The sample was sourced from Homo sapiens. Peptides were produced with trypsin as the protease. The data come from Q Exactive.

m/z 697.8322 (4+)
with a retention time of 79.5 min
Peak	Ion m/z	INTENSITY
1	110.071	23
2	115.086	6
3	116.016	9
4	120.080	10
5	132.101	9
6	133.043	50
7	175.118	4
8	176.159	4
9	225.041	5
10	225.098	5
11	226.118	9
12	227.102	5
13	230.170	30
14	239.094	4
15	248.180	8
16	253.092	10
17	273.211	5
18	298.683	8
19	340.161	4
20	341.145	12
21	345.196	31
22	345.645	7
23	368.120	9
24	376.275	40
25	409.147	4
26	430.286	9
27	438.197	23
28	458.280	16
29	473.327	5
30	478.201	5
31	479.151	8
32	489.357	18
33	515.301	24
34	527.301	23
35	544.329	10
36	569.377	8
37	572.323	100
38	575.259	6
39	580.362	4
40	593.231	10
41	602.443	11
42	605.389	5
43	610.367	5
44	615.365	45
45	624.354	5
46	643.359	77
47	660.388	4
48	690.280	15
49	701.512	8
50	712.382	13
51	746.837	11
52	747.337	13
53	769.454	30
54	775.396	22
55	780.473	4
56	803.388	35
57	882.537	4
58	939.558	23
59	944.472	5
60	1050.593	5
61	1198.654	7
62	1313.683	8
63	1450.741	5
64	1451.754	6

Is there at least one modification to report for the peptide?
Yes, this peptide has a TMT 6/10/11-plex tag on the N-terminus, carbamidomethylation on C6 and phosphorylation on S21.

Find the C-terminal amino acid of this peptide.
L/I (leucine or isoleucine).

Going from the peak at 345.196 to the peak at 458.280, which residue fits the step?
Measured gap 113.084 versus residue mass 113.084: a match to leucine or isoleucine (L/I).

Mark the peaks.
{"y1 +L": 132.101, "b1 +(tmt)-D": 345.196, "b2 +L": 458.280, "b3 +G": 515.301, "b4 +G": 572.323, "b5 +A": 643.359, "b6 +C(cam)": 803.388, "b12²⁺": 746.837, "y5-H3PO4": 569.377, "y7-H3PO4": 769.454, "y8-H3PO4": 882.537, "y9-H3PO4": 939.558, "y11-H3PO4": 1198.654, "y12-H3PO4": 1313.683, "y13-H3PO4": 1450.741, "y17-H3PO4²⁺": 944.472, "a2": 430.286, "a4": 544.329, "a5": 615.365, "a6": 775.396, "DH-CO internal": 225.098, "PQ internal": 226.118, "DH internal": 253.092, "PQD internal": 341.145, "DHD internal": 368.120, "PPQD internal": 438.197, "PQDH internal": 478.201, "PPQDH internal": 575.259, "PQDHD internal": 593.231, "PPQDHD internal": 690.280, "H immonium": 110.071, "C(cam) immonium": 133.043, "whole tag": 230.170, "b12²⁺ M+1": 747.337, "y13-H3PO4 M+1": 1451.754}

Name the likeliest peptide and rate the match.
(tmt)-DLGGAC(cam)PPQDHDMQGLAERIS(ph)VL (prob. 99%)